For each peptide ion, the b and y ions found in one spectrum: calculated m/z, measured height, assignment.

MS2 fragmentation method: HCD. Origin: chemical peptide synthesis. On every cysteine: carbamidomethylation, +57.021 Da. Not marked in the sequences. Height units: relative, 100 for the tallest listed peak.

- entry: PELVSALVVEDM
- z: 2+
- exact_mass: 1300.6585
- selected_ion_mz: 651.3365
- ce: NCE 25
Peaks
150.06(65) [y1] 265.09(90) [y2] 340.19(17) [b3] 394.13(36) [y3] 439.26(41) [b4]
493.20(58) [y4] 592.26(21) [y5] 597.32(17) [b6] 710.41(92) [b7] 809.48(100) [b8]
908.55(33) [b9] 1037.59(18) [b10] 1152.61(17) [b11]

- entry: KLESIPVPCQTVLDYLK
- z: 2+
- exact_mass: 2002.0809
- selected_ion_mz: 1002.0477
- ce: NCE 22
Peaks
147.11(2) [y1] 242.19(3) [b2] 260.20(3) [y2] 371.23(6) [b3] 423.26(12) [y3]
458.26(4) [b4] 538.29(2) [y4] 571.34(100) [b5] 651.37(3) [y5] 716.88(3) [y12(2+)]
767.47(33) [b7] 872.45(5) [b15(2+)] 881.46(4) [y15(2+)] 928.99(5) [b16(2+)] 938.00(7) [y16(2+)]
979.55(3) [y8] 1236.63(33) [y10] 1352.72(3) [b12] 1432.75(93) [y12] 1465.81(2) [b13]
1580.84(7) [b14] 1632.87(4) [y14] 1761.91(2) [y15]

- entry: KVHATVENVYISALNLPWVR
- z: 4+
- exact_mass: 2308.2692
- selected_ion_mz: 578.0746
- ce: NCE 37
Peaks
175.12(16) [y1] 274.19(6) [y2] 279.16(18) [y4(2+)] 365.23(2) [b3] 383.22(5) [b7(2+)]
436.27(2) [b4] 440.24(14) [b8(2+)] 460.27(13) [y3] 489.77(25) [b9(2+)] 537.31(1) [b5]
547.30(1) [b15(3+)] 557.32(100) [y4] 571.30(15) [b10(2+)] 617.34(2) [b17(3+)] 627.85(6) [b11(2+)]
636.38(2) [b6] 670.40(10) [y5] 671.36(4) [b12(2+)] 706.88(2) [b13(2+)] 763.42(2) [b14(2+)]
765.43(5) [b7] 784.45(22) [y6] 879.47(12) [b8] 897.53(4) [y7] 968.57(2) [y8]
978.54(17) [b9] 1055.60(7) [y9] 1141.60(8) [b10] 1254.68(2) [b11] 1412.75(2) [b13]

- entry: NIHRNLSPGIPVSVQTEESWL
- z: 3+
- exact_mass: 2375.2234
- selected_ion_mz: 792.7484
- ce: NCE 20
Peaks
132.10(11) [y1] 228.13(2) [b2] 318.18(31) [y2] 374.71(3) [b6(2+)] 405.21(4) [y3]
418.23(11) [b7(2+)] 495.27(27) [b9(2+)] 534.26(3) [y4] 551.81(100) [b10(2+)] 600.34(9) [b11(2+)]
649.87(25) [b12(2+)] 663.30(3) [y5] 693.39(9) [b13(2+)] 742.92(8) [b14(2+)] 748.42(5) [b6]
764.35(6) [y6] 806.95(18) [b15(2+)] 835.45(15) [b7] 857.47(6) [b16(2+)] 892.40(5) [y7]
921.99(11) [b17(2+)] 986.52(19) [b18(2+)] 989.53(5) [b9] 1030.03(33) [b19(2+)] 1075.06(3) [y19(2+)]
1078.51(4) [y9] 1102.61(22) [b10] 1123.07(5) [b20(2+)] 1274.63(23) [y11]

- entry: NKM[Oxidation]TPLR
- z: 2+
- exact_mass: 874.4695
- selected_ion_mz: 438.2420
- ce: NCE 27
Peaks
175.12(17) [y1] 243.15(27) [b2] 381.22(42) [y6(2+)] 385.26(25) [y3] 486.30(50) [y4]
633.34(100) [y5] 761.43(10) [y6]

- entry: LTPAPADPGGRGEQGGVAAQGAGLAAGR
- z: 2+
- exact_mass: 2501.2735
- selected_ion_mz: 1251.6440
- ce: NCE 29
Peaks
175.12(1) [y1] 232.14(1) [y2] 374.21(1) [y4] 666.35(1) [b7] 672.38(1) [y8]
800.44(1) [y9] 813.43(1) [y18(2+)] 871.47(1) [y10] 918.97(100) [y21(2+)] 942.51(1) [y11]
976.49(1) [y22(2+)] 1033.54(1) [b11] 1060.53(1) [y24(2+)] 1136.08(1) [b26(2+)] 1144.58(1) [y26(2+)]
1219.61(1) [b13] 1283.68(1) [y15] 1469.75(1) [y17]

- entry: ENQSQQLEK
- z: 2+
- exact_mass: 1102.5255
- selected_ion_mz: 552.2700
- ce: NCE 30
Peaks
147.11(48) [y1] 244.09(16) [b2] 259.15(2) [y4(2+)] 276.16(37) [y2] 372.15(8) [b3]
389.24(37) [y3] 430.73(5) [y7(2+)] 487.75(8) [y8(2+)] 517.30(28) [y4] 645.36(29) [y5]
732.39(100) [y6] 860.45(35) [y7] 974.49(3) [y8]

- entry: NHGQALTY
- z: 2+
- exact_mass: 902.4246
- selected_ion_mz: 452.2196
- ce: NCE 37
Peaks
182.08(100) [y1] 252.11(43) [b2] 283.13(28) [y2] 309.13(20) [b3] 437.19(39) [b4]
508.23(67) [b5] 621.31(16) [b6]

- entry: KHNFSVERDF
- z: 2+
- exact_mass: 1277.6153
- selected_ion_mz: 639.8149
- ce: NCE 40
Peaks
166.09(26) [y1] 266.16(20) [b2] 281.11(6) [y2] 380.20(4) [b3] 437.21(22) [y3]
557.28(5) [b9(2+)] 566.26(19) [y4] 575.77(18) [y9(2+)] 665.33(9) [y5] 752.36(46) [y6]
899.43(46) [y7] 1013.47(100) [y8] 1150.53(19) [y9]

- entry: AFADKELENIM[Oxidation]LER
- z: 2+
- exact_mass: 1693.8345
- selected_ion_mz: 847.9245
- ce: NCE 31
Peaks
175.12(43) [y1] 219.11(72) [b2] 290.15(24) [b3] 304.16(10) [y2] 405.18(32) [b4]
417.25(18) [y3] 533.27(21) [b5] 564.28(24) [y4] 645.84(47) [y10(2+)] 662.31(67) [b6]
677.37(19) [y5] 703.35(32) [y11(2+)] 738.87(50) [y12(2+)] 775.40(29) [b7] 791.41(55) [y6]
812.41(23) [y13(2+)] 904.44(16) [b8] 920.45(63) [y7] 1018.48(5) [b9] 1033.53(90) [y8]
1131.57(7) [b10] 1162.58(100) [y9] 1278.60(3) [b11] 1290.67(22) [y10] 1405.70(18) [y11]
1476.74(13) [y12] 1520.73(6) [b13]

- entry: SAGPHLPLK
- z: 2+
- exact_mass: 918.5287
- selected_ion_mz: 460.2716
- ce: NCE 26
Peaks
147.11(42) [y1] 159.08(22) [b2] 216.10(8) [b3] 260.20(6) [y2] 282.15(2) [b6(2+)]
304.20(8) [y5(2+)] 313.15(1) [b4] 330.68(4) [b7(2+)] 352.73(25) [y6(2+)] 357.25(32) [y3]
381.24(100) [y7(2+)] 387.22(1) [b8(2+)] 416.76(30) [y8(2+)] 450.21(9) [b5] 470.33(12) [y4]
563.29(35) [b6] 607.39(8) [y5] 660.35(8) [b7] 704.45(12) [y6] 761.47(36) [y7]
773.43(40) [b8] 832.50(2) [y8]

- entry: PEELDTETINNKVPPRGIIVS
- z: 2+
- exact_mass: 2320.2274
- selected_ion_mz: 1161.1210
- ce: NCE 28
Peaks
227.10(2) [b2] 356.15(5) [b3] 469.23(4) [b4] 584.26(10) [b5] 644.41(1) [y6]
685.30(2) [b6] 741.46(2) [y7] 754.45(1) [y14(2+)] 814.35(4) [b7] 838.51(100) [y8]
869.50(7) [y16(2+)] 915.39(3) [b8] 917.47(2) [b16(2+)] 927.01(3) [y17(2+)] 937.58(10) [y9]
945.98(1) [b17(2+)] 983.55(4) [y18(2+)] 1002.52(7) [b18(2+)] 1028.48(2) [b9] 1048.07(5) [y19(2+)]
1059.07(10) [b19(2+)] 1065.68(3) [y10] 1108.60(19) [b20(2+)] 1112.59(2) [y20(2+)] 1142.52(2) [b10]
1179.72(4) [y11] 1256.56(1) [b11] 1293.76(7) [y12] 1384.66(6) [b12] 1406.85(3) [y13]
1483.73(29) [b13] 1507.90(4) [y14] 1580.78(1) [b14] 1636.94(1) [y15] 1737.99(2) [y16]
1853.01(1) [y17]

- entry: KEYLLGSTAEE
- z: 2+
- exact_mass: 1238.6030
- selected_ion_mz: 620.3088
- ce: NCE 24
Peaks
148.06(100) [y1] 258.14(11) [b2] 277.10(49) [y2] 348.14(18) [y3] 396.22(1) [b7(2+)]
421.21(15) [b3] 446.74(4) [b8(2+)] 449.19(16) [y4] 482.26(8) [b9(2+)] 534.29(40) [b4]
536.22(6) [y5] 546.78(21) [b10(2+)] 593.24(47) [y6] 647.38(95) [b5] 704.40(15) [b6]
706.33(31) [y7] 791.43(22) [b7] 819.41(7) [y8] 892.48(29) [b8] 963.51(78) [b9]
982.47(3) [y9] 1092.56(70) [b10]

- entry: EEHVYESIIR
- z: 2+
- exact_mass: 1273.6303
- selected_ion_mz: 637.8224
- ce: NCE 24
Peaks
175.12(15) [y1] 288.20(2) [y2] 396.15(41) [b3] 488.32(13) [y4] 495.22(27) [b4]
508.78(100) [y8(2+)] 573.30(13) [y9(2+)] 617.36(20) [y5] 658.28(4) [b5] 780.43(96) [y6]
879.49(43) [y7] 1016.55(9) [y8]